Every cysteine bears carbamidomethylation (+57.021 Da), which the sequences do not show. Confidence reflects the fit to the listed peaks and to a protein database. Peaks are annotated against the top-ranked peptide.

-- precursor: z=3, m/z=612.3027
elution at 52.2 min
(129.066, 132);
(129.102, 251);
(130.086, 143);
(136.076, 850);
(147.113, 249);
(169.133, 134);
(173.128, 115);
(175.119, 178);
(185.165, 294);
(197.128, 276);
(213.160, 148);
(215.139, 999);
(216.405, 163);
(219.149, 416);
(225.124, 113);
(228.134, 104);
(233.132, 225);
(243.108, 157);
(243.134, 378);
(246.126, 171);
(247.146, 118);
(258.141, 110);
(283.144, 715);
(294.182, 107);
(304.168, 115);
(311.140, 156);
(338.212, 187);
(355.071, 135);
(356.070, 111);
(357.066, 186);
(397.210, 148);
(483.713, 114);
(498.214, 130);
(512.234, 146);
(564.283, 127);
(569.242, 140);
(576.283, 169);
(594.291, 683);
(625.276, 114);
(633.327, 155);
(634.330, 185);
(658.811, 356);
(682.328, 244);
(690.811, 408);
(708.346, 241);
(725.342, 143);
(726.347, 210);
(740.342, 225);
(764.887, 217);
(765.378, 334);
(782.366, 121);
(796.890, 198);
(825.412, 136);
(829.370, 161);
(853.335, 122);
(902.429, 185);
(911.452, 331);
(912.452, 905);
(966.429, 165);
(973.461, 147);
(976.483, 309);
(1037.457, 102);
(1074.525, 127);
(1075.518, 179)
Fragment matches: {"y1 +R": 175.119, "y3 +CY": 498.214, "y4 +A": 569.242, "y5 +L": 682.328, "y6 +M(ox)": 829.370, "y7 +H": 966.429, "y7++": 483.713, "y8 +A": 1037.457, "y11++ +NQT": 690.811, "y12++ +V": 740.342, "y13++ +L": 796.890, "b2 +EI": 243.134, "y7-CH4SO": 902.429, "y8-CH4SO": 973.461, "y10-NH3++": 625.276, "y11-CH4SO++": 658.811, "y12-CH4SO++": 708.346, "y13-CH4SO++": 764.887, "b2-H2O": 225.124, "b3-H2O": 338.212, "a2": 215.139, "imm(Y)": 136.076}
Likeliest peptide: EILVNQTAHM(ox)LACYR, probability 99%
PTMs: oxidation on M10
Chemical formula: C78H127N23O24S2
Theoretical neutral mass: 1833.8866 Da
Error: -0.2 ppm
Share of listed intensity explained: 39%
Backbone bonds with an ion: 10 of 14
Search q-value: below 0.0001
Organism: Mus musculus
Residues the ladder does not order: E1-I2, N5-T7, C13-Y14

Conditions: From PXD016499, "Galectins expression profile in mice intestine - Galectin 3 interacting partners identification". Sample: Mus musculus. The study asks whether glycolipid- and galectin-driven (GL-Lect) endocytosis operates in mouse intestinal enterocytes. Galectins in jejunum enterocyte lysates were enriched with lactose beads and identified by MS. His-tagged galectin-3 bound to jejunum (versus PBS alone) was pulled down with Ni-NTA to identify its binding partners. Conditions of this sample: strain: C57BL/6; material: jejunum enterocytes. Proteolytic enzyme: trypsin. Peptides were fragmented with HCD.